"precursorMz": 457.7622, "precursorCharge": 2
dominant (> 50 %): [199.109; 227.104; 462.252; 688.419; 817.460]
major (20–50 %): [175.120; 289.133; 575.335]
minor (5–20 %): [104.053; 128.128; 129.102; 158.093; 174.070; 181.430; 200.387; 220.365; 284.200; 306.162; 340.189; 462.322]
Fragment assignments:
y1: 175.120
y2: 306.162
y4: 462.252
y5: 575.335
y6: 688.419
y7: 817.460
b2: 227.104
b3: 340.189
y1-NH3: 158.093
y2-NH3: 289.133
a2: 199.109
internal-LLG: 284.200
immonium M: 104.053
Leading candidate: PELLGVMR
How sure: high
Modified residues: none
Cleavages seen: 6 of 7
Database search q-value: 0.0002
Protein match: Guanine nucleotide-binding protein G(z) subunit alpha (Gnaz, O70443)
Location: 122-129
Species: Mus musculus
Precursor neutral mass: 913.510 Da
Order taken from the database: G5-V6

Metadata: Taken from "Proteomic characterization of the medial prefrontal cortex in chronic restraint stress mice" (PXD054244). Sample from Mus musculus. Experimental condition: material: medial prefrontal cortex. The peptides result from digestion with trypsin. Spectra from Orbitrap Fusion Lumos.